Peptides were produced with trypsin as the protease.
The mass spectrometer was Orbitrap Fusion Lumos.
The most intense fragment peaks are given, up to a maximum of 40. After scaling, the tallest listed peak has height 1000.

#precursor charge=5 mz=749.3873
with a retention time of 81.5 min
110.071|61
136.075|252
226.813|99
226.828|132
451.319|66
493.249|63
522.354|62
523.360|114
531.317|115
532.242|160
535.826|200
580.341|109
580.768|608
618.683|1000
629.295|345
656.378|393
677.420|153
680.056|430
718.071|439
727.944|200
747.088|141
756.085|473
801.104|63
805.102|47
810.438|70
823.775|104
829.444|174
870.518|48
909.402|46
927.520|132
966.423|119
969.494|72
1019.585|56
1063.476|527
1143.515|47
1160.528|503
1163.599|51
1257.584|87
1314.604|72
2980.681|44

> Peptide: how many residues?
Peptide length = 29 residues.

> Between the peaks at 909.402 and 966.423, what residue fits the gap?
That is a gap of 57.021, so it matches glycine (G) (residue mass 57.021).

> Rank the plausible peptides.
(+304.21)-K(+304.21)AFDLGITHFDLANNYGPPPGSAEENFGR, confident, 99%

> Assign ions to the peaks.
y4	493.249
y8	909.402
y9	966.423
y10	1063.476
y10++	532.242
y11	1160.528
y11++	580.768
y12	1257.584
y12++	629.295
y13	1314.604
b4++	535.826
b7++	677.420
b8++	727.944
b9+++	531.317
b10+++	580.341
b11++	927.520
b11+++	618.683
b12+++	656.378
b13++	1019.585
b13+++	680.056
b14+++	718.071
b15+++	756.085
b16+++	810.438
b17+++	829.444
imm. H	110.071
imm. Y	136.075

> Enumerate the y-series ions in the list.
y4, y8, y9, y10, y11, y12 and y13.

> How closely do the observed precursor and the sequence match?
The m/z should be 749.3880 in theory, so the error is -0.9 ppm.

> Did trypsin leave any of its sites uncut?
Yes, 1; the enzyme did not cut after K1.

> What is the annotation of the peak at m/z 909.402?
The identity of the m/z 909.402 peak is y8: the last 8 residues (SAEENFGR), charge 1+.